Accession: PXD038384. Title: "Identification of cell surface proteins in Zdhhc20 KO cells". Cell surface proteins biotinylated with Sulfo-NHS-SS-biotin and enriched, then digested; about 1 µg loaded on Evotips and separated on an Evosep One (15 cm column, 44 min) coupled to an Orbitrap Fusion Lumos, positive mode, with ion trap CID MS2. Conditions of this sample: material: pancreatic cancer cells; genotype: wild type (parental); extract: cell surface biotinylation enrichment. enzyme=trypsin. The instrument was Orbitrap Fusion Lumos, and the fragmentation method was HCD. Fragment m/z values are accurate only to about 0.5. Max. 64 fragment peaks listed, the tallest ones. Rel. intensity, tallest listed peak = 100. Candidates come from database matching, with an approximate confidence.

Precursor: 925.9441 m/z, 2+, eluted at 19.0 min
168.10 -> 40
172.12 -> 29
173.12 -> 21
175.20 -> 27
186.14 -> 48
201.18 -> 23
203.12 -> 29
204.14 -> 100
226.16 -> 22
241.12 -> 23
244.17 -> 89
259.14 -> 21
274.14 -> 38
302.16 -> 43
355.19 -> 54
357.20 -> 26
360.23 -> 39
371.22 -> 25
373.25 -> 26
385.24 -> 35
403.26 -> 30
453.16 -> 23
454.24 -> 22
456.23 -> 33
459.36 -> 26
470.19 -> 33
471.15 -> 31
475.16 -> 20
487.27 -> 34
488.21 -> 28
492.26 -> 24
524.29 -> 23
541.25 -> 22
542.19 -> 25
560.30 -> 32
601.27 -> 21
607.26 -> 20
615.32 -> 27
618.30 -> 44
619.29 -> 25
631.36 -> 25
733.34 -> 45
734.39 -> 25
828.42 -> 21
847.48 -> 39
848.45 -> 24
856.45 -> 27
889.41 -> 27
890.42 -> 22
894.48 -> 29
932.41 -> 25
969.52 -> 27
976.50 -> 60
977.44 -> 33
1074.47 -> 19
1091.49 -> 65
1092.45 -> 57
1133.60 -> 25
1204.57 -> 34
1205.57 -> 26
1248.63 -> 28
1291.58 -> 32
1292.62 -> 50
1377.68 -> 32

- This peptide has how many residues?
  18 amino acid residues.

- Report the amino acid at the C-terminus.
  Lysine, i.e. K.

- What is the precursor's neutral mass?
  Neutral mass: 1849.874 Da; formula: (m/z − 1.00728) × 2.

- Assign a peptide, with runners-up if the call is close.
  1. CVVTAEDGTQSEATVNVK, probability 99%

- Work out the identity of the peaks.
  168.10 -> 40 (?)
172.12 -> 29 (?)
173.12 -> 21 (?)
175.20 -> 27 (a(2))
186.14 -> 48 (?)
201.18 -> 23 (?)
203.12 -> 29 (b(2))
204.14 -> 100 (?)
226.16 -> 22 (?)
241.12 -> 23 (?)
244.17 -> 89 (?)
259.14 -> 21 (?)
274.14 -> 38 (a(3))
302.16 -> 43 (b(3))
355.19 -> 54 (?)
357.20 -> 26 (?)
360.23 -> 39 (y(3))
371.22 -> 25 (?)
373.25 -> 26 (?)
385.24 -> 35 (b(4)-H2O)
403.26 -> 30 (b(4))
453.16 -> 23 (?)
454.24 -> 22 (?)
456.23 -> 33 (b(5)-H2O)
459.36 -> 26 (y(4))
470.19 -> 33 (?)
471.15 -> 31 (?)
475.16 -> 20 (?)
487.27 -> 34 (?)
488.21 -> 28 (?)
492.26 -> 24 (?)
524.29 -> 23 (?)
541.25 -> 22 (?)
542.19 -> 25 (?)
560.30 -> 32 (y(5))
601.27 -> 21 (?)
607.26 -> 20 (?)
615.32 -> 27 (?)
618.30 -> 44 (?)
619.29 -> 25 (?)
631.36 -> 25 (y(6))
733.34 -> 45 (?)
734.39 -> 25 (?)
828.42 -> 21 (?)
847.48 -> 39 (y(8))
848.45 -> 24 (y(8) 13C)
856.45 -> 27 (?)
889.41 -> 27 (?)
890.42 -> 22 (?)
894.48 -> 29 (?)
932.41 -> 25 (?)
969.52 -> 27 (?)
976.50 -> 60 (?)
977.44 -> 33 (?)
1074.47 -> 19 (b(11)-NH3)
1091.49 -> 65 (b(11))
1092.45 -> 57 (?)
1133.60 -> 25 (y(11))
1204.57 -> 34 (?)
1205.57 -> 26 (?)
1248.63 -> 28 (y(12))
1291.58 -> 32 (b(13))
1292.62 -> 50 (?)
1377.68 -> 32 (y(13))

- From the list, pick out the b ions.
  b2, b3, b4, b11 and b13.